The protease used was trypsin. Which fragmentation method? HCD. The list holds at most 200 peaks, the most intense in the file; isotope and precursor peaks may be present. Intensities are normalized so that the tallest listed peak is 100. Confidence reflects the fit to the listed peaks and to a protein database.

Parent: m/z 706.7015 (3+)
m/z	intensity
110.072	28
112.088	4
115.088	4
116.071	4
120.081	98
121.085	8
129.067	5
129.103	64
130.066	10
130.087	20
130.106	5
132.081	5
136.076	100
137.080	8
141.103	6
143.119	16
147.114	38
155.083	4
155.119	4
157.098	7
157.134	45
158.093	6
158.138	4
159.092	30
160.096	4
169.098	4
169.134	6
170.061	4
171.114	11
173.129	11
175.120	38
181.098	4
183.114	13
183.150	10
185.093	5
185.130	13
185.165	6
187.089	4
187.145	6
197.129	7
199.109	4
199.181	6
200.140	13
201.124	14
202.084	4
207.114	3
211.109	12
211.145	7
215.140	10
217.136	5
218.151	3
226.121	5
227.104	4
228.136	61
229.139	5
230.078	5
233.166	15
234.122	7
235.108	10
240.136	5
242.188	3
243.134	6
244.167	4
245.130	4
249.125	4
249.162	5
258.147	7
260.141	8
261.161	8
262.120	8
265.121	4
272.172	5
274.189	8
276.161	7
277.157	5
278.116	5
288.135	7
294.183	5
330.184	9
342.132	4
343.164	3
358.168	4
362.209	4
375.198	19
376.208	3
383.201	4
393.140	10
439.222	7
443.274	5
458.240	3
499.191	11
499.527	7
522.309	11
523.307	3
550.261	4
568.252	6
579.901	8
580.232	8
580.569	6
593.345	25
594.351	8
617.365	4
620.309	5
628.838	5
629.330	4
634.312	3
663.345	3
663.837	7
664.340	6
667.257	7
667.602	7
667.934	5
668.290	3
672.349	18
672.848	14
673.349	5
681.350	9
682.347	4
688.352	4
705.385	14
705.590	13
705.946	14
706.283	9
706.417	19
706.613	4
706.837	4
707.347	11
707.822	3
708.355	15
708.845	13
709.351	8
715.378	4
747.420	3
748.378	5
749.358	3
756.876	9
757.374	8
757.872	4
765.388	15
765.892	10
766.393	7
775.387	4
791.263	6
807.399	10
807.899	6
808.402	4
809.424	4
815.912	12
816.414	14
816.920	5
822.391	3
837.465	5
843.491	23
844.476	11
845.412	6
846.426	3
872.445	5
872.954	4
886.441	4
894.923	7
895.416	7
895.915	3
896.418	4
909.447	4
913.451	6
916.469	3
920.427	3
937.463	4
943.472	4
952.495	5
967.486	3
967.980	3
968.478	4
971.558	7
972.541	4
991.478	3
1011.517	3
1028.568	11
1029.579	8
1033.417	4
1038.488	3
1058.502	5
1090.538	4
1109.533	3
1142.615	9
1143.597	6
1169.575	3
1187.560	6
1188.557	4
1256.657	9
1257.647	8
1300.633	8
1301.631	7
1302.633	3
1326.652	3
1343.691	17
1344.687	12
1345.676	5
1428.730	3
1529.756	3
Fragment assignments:
mz,ion
175.120,y1 +R
274.189,y2 +V
522.309,y4 +FT
593.345,y5 +A
843.491,y7 +HL
971.558,y8 +Q
1028.568,y9 +G
1142.615,y10 +N
1256.657,y11 +N
628.838,y11^2
1343.691,y12 +S
672.349,y12^2
1529.756,y13 +W
765.388,y13^2
815.912,y14^2 +T
228.136,b2 +IN
1090.538,b9
872.445,b15^2
158.093,y1-17
1326.652,y12-17
663.345,y12-18^2
663.837,y12-17^2
756.876,y13-17^2
807.399,y14-17^2
211.109,b2-17
200.140,a2
157.134,LA-28 internal
173.129,TV-28 internal
183.114,TV-18 internal
185.130,LA internal
187.145,LT-28 internal
197.129,LT-18 internal
201.124,TV internal
202.084,SN internal
215.140,LT internal
233.166,FL-28 internal
249.125,FT internal
260.141,TW-28 internal
261.161,FL internal
262.120,NF internal
288.135,TW internal
362.209,FLT internal
110.072,imm(H)
112.088,imm(R-17)
120.081,imm(F)
159.092,imm(W)
121.085,imm(F) 13C
158.138,LA-28 internal 13C
160.096,imm(W) 13C
229.139,b2 13C
594.351,y5 13C
664.340,y12-17^2 13C
672.848,y12^2 13C
673.349,y12^2 13C2
757.374,y13-17^2 13C
757.872,y13-17^2 13C2
765.892,y13^2 13C
766.393,y13^2 13C2
807.899,y14-17^2 13C
808.402,y14-17^2 13C2
816.414,y14^2 13C
816.920,y14^2 13C2
872.954,b15^2 13C
1029.579,y9 13C
1344.687,y12 13C
Best hit: INFLTWSNNGQHLAFTVR
Conf.: 99%
Competing matches: -
PTMs: none | Formula: C97H144N28O26 | Precursor mass error: +0.9 ppm | Bonds covered: 14 of 17 | Order taken from the database: I1-N2, F3-L4, H12-L13